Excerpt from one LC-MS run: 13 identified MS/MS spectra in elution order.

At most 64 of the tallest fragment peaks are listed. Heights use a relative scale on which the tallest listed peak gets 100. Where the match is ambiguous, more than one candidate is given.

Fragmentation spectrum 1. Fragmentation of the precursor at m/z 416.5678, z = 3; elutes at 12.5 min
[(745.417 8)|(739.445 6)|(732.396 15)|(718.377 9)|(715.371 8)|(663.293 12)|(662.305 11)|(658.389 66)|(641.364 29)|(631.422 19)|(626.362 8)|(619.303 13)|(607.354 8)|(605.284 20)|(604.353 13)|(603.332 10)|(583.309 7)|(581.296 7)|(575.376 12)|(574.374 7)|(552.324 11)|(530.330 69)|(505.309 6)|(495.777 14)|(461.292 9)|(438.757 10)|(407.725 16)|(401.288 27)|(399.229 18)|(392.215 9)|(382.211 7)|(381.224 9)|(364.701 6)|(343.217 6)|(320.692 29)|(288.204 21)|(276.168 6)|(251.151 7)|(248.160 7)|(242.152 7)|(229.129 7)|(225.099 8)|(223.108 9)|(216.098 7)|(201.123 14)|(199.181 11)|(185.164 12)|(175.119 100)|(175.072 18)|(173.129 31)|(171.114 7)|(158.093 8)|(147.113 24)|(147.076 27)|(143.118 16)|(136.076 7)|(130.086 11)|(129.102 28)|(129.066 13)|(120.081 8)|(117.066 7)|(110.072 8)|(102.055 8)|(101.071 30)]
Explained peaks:
- 101.071: immonium Q
- 110.072: immonium H
- 117.066: a2
- 129.102: y1-H2O
- 130.086: y1-NH3
- 147.113: y1
- 438.757: y7++
- 495.777: y8++
- 552.324: y9++
- 626.362: y5
- 739.445: y6
Top candidate: GSLNHLTHQLK
Confidence: 90%
Likely interfering peptide: SSQEILR, 2+, precursor 416.73. Ions: b2 175.072, y1 175.119, y2 288.204, y3 401.288, y4 530.330, y5 658.389, y6 745.417

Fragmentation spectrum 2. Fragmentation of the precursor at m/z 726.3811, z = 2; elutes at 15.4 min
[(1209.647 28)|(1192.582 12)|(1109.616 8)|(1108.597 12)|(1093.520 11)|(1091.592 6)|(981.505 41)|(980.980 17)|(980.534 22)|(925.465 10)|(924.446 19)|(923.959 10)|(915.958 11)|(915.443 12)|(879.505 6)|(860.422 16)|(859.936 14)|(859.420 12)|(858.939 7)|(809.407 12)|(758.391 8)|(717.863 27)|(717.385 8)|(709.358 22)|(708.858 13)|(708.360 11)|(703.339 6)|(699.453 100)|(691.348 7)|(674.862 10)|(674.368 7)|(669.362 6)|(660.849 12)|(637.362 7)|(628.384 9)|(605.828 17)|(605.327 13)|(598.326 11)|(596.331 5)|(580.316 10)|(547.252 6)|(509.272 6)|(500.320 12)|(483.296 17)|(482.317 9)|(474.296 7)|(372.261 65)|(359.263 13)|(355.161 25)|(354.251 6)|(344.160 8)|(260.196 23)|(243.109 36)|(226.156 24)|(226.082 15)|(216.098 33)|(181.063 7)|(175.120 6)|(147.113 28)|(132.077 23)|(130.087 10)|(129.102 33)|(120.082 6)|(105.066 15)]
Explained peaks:
- 129.102: y1-H2O
- 130.087: y1-NH3
- 147.113: y1
- 226.082: b2-NH3
- 243.109: b2
- 260.196: y2
- 344.160: b3
- 359.263: y3
- 474.296: y4
- 547.252: b9++
- 596.331: y10-H2O++
- 605.327: y10++
- 605.828: y10++ iso1
- 637.362: y5
- 660.849: y11-NH3++
- 669.362: y11++
- 717.385: precursor-H2O++
- 717.863: precursor-NH3++
- 879.505: y7
- 980.534: y8
- 1091.592: y9-NH3
- 1108.597: y9
- 1192.582: b10
- 1209.647: y10
Top candidate: NQTQTNKYDVLK
Confidence: 99%

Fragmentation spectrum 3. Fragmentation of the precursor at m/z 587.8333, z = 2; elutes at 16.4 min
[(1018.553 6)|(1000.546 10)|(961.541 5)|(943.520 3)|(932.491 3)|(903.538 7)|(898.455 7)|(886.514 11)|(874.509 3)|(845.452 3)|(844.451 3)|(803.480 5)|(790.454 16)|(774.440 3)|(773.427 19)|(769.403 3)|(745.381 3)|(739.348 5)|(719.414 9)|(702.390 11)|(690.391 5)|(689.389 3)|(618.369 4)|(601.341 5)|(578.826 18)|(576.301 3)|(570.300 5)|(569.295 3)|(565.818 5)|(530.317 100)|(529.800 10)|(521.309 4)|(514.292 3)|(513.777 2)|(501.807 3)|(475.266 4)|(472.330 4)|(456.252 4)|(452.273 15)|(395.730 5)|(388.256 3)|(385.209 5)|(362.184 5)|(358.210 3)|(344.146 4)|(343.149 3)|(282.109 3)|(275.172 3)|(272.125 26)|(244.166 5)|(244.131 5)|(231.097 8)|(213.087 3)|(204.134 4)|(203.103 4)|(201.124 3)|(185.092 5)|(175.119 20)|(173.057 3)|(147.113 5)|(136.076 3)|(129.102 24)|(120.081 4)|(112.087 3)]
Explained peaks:
- 112.087: immonium R-NH3
- 173.057: b2
- 175.119: y1
- 201.124: internal SL
- 244.131: a3
- 272.125: b3
- 385.209: b4
- 395.730: y7++
- 452.273: y8++
- 501.807: y9++
- 521.309: y10-H2O++
- 530.317: y10++
- 578.826: precursor-H2O++
- 601.341: y5-NH3
- 618.369: y5
- 702.390: y6-NH3
- 719.414: y6
- 773.427: y7-NH3
- 790.454: y7
- 886.514: y8-NH3
- 903.538: y8
- 1000.546: b10
Top candidate: DGVIATSSLRR
Confidence: 99%

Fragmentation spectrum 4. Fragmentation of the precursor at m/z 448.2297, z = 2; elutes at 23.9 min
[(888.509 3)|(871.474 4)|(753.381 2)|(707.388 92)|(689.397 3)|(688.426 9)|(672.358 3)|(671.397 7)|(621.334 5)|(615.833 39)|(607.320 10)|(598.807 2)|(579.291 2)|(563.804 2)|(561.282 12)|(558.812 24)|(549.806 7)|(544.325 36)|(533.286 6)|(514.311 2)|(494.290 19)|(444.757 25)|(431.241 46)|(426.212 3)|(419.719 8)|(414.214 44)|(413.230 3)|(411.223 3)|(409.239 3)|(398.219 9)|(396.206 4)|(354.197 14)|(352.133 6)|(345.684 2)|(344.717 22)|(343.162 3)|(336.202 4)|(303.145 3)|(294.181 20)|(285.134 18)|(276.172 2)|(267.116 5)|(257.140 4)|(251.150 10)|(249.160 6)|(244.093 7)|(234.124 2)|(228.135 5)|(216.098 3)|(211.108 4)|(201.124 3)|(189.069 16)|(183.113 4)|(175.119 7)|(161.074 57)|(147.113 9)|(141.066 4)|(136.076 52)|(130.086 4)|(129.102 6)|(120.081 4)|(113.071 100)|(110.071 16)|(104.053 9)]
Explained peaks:
- 104.053: immonium M
- 110.071: immonium H
- 120.081: immonium F
- 129.102: y1-H2O
- 130.086: y1-NH3
- 136.076: immonium Y
- 147.113: y1
- 161.074: a2
- 189.069: b2
- 251.150: internal LH
- 257.140: internal HF-CO
- 276.172: y2-H2O
- 285.134: internal HF
- 294.181: y2
- 345.684: y5-NH3++
- 352.133: b3
- 354.197: y5++
- 398.219: internal LHF
- 413.230: y3-H2O
- 414.214: y3-NH3
- 419.719: y6++
- 431.241: y3
- 544.325: y4
- 561.282: internal YLHF
- 707.388: y5
Top candidate: GMYLHFK
Confidence: 99%

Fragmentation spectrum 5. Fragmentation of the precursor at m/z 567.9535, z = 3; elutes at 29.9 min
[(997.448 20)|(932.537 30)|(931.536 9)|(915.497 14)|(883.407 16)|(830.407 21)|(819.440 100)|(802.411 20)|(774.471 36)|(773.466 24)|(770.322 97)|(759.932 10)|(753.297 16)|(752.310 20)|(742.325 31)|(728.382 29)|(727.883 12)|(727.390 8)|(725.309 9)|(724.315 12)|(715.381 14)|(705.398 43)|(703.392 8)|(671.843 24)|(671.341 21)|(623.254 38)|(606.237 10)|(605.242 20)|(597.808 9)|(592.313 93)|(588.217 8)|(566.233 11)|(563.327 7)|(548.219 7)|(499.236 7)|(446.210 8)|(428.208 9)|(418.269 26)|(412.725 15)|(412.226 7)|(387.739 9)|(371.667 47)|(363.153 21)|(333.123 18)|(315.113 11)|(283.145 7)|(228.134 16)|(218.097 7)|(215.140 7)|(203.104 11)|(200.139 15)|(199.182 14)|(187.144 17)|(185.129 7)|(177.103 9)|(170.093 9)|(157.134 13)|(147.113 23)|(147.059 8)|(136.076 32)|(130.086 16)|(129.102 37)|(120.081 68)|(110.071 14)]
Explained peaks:
- 110.071: immonium H
- 120.081: immonium F
- 129.102: y1-H2O
- 130.086: y1-NH3
- 147.113: y1
- 157.134: internal AL-CO
- 185.129: internal AL
- 200.139: internal IN-CO
- 228.134: internal IN
- 315.113: internal C[+71.0371]SA-H2O
- 333.123: internal C[+71.0371]SA
- 418.269: y4
- 446.210: internal IC[+71.0371]SA
- 548.219: b5-H2O
- 566.233: b5
- 592.313: y5
- 605.242: b6-H2O
- 623.254: b6
- 705.398: y6
- 742.325: a7
- 752.310: b7-H2O
- 753.297: b7-NH3
- 770.322: b7
- 802.411: y7-NH3
- 819.440: y7
- 883.407: b8
- 915.497: y8-NH3
- 997.448: b9
Top candidate: ENHGQGFINIC[+71.0371]SALK
Confidence: 90%

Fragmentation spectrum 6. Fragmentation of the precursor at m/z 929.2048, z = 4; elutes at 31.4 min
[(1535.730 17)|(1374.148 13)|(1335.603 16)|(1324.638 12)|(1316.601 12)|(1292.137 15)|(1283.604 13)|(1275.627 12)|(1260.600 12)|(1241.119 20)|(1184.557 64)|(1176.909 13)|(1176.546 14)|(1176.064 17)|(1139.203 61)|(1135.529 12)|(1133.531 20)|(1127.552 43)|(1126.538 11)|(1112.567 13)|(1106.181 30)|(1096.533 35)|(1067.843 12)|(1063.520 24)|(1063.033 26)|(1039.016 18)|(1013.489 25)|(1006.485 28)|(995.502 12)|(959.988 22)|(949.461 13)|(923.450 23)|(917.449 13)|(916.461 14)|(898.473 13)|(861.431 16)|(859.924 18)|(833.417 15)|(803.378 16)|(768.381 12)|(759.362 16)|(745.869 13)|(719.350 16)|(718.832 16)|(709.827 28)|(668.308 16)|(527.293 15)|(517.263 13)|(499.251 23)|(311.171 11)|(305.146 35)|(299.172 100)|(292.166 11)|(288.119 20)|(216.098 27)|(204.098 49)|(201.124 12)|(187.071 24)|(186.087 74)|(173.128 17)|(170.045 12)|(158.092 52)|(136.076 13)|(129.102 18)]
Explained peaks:
- 129.102: y1-H2O
- 136.076: immonium Y
- 158.092: a2
- 173.128: internal SL-CO
- 186.087: b2
- 201.124: internal SL
- 216.098: internal NT
- 292.166: internal YK
- 299.172: b3
- 527.293: y5
- 745.869: y13++
- 803.378: y14++
- 859.924: y15++
- 898.473: y8
- 916.461: y16++
- 949.461: b8-H2O
- 959.988: y17++
- 995.502: y18++
- 1013.489: y9
- 1039.016: y19++
- 1067.843: y28+++
- 1096.533: y20++
- 1106.181: y29+++
- 1112.567: y10
- 1139.203: y30+++
- 1176.909: y31+++
- 1260.600: y23++
- 1275.627: y11
- 1324.638: y24++
- 1374.148: y25++
Top candidate: NAIVDYYKVQNDVDSASLIDNTYVDQKDGSHVK
Confidence: 99%

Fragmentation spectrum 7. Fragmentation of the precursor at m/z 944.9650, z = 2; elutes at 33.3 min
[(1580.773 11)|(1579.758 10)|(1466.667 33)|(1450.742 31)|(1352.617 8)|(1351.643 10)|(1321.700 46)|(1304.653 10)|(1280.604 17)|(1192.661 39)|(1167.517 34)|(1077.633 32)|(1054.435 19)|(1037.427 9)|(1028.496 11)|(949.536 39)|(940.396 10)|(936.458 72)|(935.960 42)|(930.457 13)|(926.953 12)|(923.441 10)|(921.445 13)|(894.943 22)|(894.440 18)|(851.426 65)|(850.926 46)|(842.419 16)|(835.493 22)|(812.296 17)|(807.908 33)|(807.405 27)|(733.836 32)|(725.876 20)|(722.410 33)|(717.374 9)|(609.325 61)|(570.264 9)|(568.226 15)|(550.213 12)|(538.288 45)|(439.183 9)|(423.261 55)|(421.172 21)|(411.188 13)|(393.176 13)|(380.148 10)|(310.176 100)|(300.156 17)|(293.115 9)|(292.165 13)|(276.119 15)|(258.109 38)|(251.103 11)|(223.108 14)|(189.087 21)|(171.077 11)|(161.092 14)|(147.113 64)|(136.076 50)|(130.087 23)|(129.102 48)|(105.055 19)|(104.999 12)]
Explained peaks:
- 129.102: y1-H2O
- 130.087: y1-NH3
- 136.076: immonium Y
- 147.113: y1
- 161.092: a2
- 171.077: b2-H2O
- 189.087: b2
- 223.108: internal SY-CO
- 251.103: internal SY
- 258.109: b3-H2O
- 276.119: b3
- 292.165: y2-H2O
- 293.115: internal YE
- 300.156: internal LAD
- 310.176: y2
- 380.148: internal SYE
- 411.188: a4
- 421.172: b4-H2O
- 423.261: y3
- 439.183: b4
- 538.288: y4
- 550.213: b5-H2O
- 568.226: b5
- 609.325: y5
- 722.410: y6
- 725.876: y12++
- 733.836: b13++
- 807.405: y13++
- 807.908: y13++ iso1
- 812.296: b7
- 835.493: y7
- 850.926: y14++
- 851.426: y14++ iso1
- 894.440: y15++
- 894.943: y15++ iso1
- 935.960: precursor-H2O++
- 936.458: precursor-NH3++
- 940.396: b8
- 949.536: y8
- 1054.435: b9
- 1077.633: y9
- 1167.517: b10
- 1192.661: y10
- 1280.604: b11
- 1321.700: y11
- 1351.643: b12
- 1450.742: y12
- 1466.667: b13
- 1579.758: b14
- 1580.773: b14 iso1
Top candidate: TSSYEEDKNLLADLYK
Confidence: 99%

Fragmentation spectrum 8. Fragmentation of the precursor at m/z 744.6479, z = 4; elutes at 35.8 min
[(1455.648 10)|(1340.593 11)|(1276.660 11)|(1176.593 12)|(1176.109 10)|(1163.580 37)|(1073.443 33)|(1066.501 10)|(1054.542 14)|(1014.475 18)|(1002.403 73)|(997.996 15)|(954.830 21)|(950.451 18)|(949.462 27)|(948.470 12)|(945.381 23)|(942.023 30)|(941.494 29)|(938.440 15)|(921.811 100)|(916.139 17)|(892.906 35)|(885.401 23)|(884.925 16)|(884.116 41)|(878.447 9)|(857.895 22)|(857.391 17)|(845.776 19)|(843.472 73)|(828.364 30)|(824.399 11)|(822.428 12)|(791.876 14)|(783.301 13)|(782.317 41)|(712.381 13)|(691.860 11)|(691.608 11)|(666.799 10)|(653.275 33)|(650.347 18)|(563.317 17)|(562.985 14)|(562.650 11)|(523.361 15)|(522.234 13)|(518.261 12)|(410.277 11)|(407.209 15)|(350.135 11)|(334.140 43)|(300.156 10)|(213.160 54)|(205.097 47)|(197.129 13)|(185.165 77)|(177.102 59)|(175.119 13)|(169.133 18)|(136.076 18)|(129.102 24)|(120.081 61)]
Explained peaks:
- 175.119: y1
- 185.165: a2
- 213.160: b2
- 300.156: internal IDA
- 563.317: y5
- 650.347: y6
- 666.799: y11++
- 691.608: y24++++
- 691.860: y24++++ iso1
- 824.399: y7
- 828.364: y14++
- 845.776: y22+++
- 884.116: y23+++
- 921.811: y24+++
- 938.440: y8
- 954.830: y25+++
- 997.996: y17++
- 1054.542: y18++
- 1066.501: y9
- 1176.109: y20++
Top candidate: IVIDALDKLLILHADHEQNC[+71.0371]STSTVR
Confidence: 90%
Likely interfering peptide: GFEIAMKNGPLAGYEMDTMR, 3+, precursor 744.35. Ions: b2 205.097, b3 334.140, y3 407.209, b5 518.261, y4 522.234, y5 653.275, y6 782.317, y7 945.381, b9 948.470, y8 1002.403, y9 1073.443, y12 1340.593

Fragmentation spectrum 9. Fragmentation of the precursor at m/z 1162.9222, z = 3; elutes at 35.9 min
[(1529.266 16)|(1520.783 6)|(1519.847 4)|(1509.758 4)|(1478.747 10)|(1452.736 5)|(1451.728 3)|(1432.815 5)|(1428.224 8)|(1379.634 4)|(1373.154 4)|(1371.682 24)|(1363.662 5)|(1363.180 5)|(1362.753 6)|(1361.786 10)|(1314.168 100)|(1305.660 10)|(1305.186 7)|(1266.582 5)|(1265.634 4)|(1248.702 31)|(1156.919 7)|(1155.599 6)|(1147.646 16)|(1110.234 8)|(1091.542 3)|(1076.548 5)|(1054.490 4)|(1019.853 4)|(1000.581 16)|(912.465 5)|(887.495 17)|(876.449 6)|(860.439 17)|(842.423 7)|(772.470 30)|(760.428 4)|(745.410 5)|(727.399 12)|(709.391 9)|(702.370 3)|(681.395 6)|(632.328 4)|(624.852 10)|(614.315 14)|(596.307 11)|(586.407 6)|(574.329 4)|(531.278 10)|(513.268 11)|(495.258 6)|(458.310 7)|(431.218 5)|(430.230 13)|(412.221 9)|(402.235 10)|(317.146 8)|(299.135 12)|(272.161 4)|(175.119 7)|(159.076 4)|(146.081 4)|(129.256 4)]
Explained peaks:
- 159.076: b2
- 175.119: y1
- 272.161: internal TGL
- 299.135: b4-H2O
- 317.146: b4
- 402.235: a5
- 412.221: b5-H2O
- 430.230: b5
- 458.310: y4
- 513.268: b6-H2O
- 531.278: b6
- 574.329: y10++
- 586.407: y5
- 614.315: b7-H2O
- 624.852: y11++
- 632.328: b7
- 681.395: y12++
- 727.399: b8-H2O
- 745.410: b8
- 760.428: y14++
- 772.470: y7
- 842.423: b9-H2O
- 860.439: b9
- 887.495: y8
- 1000.581: y9
- 1054.490: b21-H2O++
- 1076.548: y30+++
- 1091.542: y20++
- 1110.234: y31+++
- 1147.646: y10
- 1155.599: y21++
- 1156.919: precursor-H2O+++
- 1248.702: y11
- 1265.634: y23++
- 1305.660: b13
- 1314.168: y24++
- 1361.786: y12
- 1363.180: y25-NH3++
- 1371.682: y25++
- 1428.224: y26++
- 1432.815: y13
- 1478.747: y27++
- 1519.847: y14
- 1520.783: b15
- 1529.266: y28++
Top candidate: SATGLTTIDPGYKNTGSC[+71.0371]ESAITFLDGEKGILR
Confidence: 90%

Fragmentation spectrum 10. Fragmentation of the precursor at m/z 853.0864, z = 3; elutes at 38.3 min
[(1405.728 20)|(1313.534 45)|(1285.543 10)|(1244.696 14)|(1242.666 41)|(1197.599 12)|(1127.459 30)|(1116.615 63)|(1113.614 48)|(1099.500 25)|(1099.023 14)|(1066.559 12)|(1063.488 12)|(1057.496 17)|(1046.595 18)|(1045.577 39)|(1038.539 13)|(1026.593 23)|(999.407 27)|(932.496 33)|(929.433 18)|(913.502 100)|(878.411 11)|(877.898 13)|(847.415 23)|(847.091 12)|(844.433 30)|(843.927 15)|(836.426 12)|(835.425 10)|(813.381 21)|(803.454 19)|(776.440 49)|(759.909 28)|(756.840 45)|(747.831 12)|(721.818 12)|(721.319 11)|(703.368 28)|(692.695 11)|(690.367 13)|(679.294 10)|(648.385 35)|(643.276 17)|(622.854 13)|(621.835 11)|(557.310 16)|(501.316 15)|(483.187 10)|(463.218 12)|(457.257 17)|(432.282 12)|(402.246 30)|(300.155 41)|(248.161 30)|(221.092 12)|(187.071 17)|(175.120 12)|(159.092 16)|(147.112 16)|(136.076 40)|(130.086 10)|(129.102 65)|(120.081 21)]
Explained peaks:
- 120.081: immonium F
- 129.102: y1-H2O
- 130.086: y1-NH3
- 136.076: immonium Y
- 147.112: y1
- 159.092: immonium W
- 221.092: b2
- 248.161: y2
- 432.282: y4
- 483.187: b4
- 622.854: y11++
- 690.367: y6
- 721.319: b12++
- 721.818: b12++ iso1
- 747.831: b13-H2O++
- 756.840: b13++
- 803.454: y7
- 813.381: b14++
- 847.091: precursor-H2O+++
- 847.415: precursor-NH3+++
- 877.898: b15++
- 932.496: y8
- 999.407: b9
- 1045.577: y9
- 1063.488: b18++
- 1116.615: y10
- 1127.459: b10
- 1197.599: y21++
- 1244.696: y11
- 1285.543: a11
- 1313.534: b11
Top candidate: YGFDGMRGDQWKALELEEALTK
Confidence: 99%
Likely interfering peptide: GELYESIHQFVGGLR, 2+, precursor 852.94. Ions: y1 175.120, b2 187.071, b3 300.155, y4 402.246, b4 463.218, y5 501.316, y6 648.385, b6 679.294, y7 776.440, y8 913.502, b8 929.433, b9 1057.496, y10 1113.614, y11 1242.666, y12 1405.728

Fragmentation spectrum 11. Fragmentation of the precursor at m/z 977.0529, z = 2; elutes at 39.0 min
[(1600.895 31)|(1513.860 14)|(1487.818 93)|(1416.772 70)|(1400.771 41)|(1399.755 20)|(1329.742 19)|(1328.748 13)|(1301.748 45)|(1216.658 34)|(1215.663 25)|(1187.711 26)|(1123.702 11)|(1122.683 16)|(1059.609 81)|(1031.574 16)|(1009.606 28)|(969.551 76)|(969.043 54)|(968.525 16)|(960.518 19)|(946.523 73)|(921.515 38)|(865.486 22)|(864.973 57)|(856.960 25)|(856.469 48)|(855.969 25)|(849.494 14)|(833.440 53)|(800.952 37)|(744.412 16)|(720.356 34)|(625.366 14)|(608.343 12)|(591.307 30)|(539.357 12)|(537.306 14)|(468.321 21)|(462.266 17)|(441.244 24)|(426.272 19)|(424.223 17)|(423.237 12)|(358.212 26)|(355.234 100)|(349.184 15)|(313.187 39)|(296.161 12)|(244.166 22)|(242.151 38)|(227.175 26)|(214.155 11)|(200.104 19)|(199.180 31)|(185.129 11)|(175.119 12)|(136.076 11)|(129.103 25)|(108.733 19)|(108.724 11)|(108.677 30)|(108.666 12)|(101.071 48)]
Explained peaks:
- 101.071: a1
- 129.103: y1-H2O
- 200.104: b2
- 244.166: y2
- 296.161: b3-NH3
- 313.187: b3
- 358.212: y3
- 423.237: b4-H2O
- 424.223: b4-NH3
- 441.244: b4
- 537.306: b5-NH3
- 608.343: b6-NH3
- 625.366: b6
- 968.525: precursor-NH3++
- 1215.663: y11
- 1216.658: y11 iso1
- 1328.748: y12
- 1329.742: y12 iso1
- 1399.755: y13
Top candidate: QAIQIAINAGNFQLINPK
Confidence: 90%

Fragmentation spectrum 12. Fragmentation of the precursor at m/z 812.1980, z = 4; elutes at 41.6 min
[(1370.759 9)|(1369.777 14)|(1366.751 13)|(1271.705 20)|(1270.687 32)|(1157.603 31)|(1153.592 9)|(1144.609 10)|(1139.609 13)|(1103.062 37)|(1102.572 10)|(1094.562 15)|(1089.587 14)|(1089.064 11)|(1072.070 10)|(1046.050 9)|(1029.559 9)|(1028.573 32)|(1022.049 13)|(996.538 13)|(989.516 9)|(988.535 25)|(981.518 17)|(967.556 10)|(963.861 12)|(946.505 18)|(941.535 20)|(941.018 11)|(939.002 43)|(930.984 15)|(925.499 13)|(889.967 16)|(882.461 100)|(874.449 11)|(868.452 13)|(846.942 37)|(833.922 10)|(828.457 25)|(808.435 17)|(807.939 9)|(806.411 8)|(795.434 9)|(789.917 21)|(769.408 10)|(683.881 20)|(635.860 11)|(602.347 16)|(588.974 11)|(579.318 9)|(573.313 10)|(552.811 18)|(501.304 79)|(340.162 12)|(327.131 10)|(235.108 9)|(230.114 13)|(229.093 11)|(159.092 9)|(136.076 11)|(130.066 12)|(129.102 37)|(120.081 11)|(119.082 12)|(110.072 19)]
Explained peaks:
- 110.072: immonium H
- 129.102: y1-H2O
- 130.066: y2-NH3++
- 136.076: immonium Y
- 229.093: b2
- 327.131: internal PDN
- 340.162: b3-NH3
- 501.304: y4
- 552.811: b10++
- 579.318: y10++
- 602.347: b11++
- 635.860: y11++
- 683.881: b12++
- 789.917: b14++
- 807.939: precursor-NH3++++
- 828.457: y7
- 846.942: b15++
- 882.461: b16++
- 939.002: b17++
- 941.535: y8
- 963.861: y26+++
- 967.556: b9
- 988.535: b18++
- 1022.049: y18++
- 1028.573: y9
- 1139.609: y10-H2O
- 1144.609: b21-NH3++
- 1157.603: y10
- 1270.687: y11
- 1366.751: b12
- 1369.777: y12
Top candidate: NNKLEALLAHVYPDNAIVIESLNNVPKEK
Confidence: 99%

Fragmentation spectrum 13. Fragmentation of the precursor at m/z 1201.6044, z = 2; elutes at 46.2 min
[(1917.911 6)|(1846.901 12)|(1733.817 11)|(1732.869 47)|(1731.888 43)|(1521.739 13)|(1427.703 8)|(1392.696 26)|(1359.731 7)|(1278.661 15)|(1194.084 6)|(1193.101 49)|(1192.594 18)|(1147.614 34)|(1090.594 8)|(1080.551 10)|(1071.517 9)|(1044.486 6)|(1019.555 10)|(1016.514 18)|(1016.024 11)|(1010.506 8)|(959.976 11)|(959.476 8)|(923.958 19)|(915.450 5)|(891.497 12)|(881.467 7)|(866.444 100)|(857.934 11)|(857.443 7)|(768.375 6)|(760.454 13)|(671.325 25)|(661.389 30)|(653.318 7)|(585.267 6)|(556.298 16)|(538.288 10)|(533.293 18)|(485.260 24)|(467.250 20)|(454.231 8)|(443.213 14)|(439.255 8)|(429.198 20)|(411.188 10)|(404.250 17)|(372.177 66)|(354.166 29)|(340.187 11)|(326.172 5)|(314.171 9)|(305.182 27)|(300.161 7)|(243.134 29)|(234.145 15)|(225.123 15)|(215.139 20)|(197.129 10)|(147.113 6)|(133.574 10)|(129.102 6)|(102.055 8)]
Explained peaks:
- 102.055: a1
- 129.102: y1-H2O
- 147.113: y1
- 215.139: a2
- 225.123: b2-H2O
- 234.145: y2
- 243.134: b2
- 305.182: y3
- 314.171: internal ELA
- 326.172: internal DPL
- 340.187: internal PLE
- 354.166: b3-H2O
- 372.177: b3
- 404.250: y4
- 429.198: internal ELAD
- 454.231: internal PLEN
- 467.250: b4-H2O
- 485.260: b4
- 533.293: y5
- 538.288: b5-H2O
- 556.298: b5
- 585.267: internal PLENM
- 653.318: b6-H2O
- 661.389: y6
- 671.325: b6
- 760.454: y7
- 768.375: b7
- 857.443: y16-H2O++
- 857.934: y16-NH3++
- 866.444: y16++
- 881.467: b8
- 891.497: y8
- 915.450: y17-NH3++
- 923.958: y17++
- 959.476: y18++
- 959.976: y18++ iso1
- 1010.506: b9
- 1016.024: y19++
- 1019.555: y9
- 1090.594: y10
- 1147.614: y11
- 1192.594: precursor-H2O++
- 1193.101: precursor-H2O++ iso1
- 1278.661: y12
- 1392.696: y13
- 1521.739: y14
- 1731.888: y16
- 1846.901: y17
Top candidate: EIELADPLENMGAQMVKEVASK
Confidence: 99%

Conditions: The study covers Cellulophaga lytica and Pseudosulfitobacter pseudonitzschiae. The sample: material: cells from agar colonies; medium: RMAR agar (1.2% agar). Enzymatic digestion was performed using trypsin. MS instrument: Orbitrap Exploris 480 | fragmentation: HCD.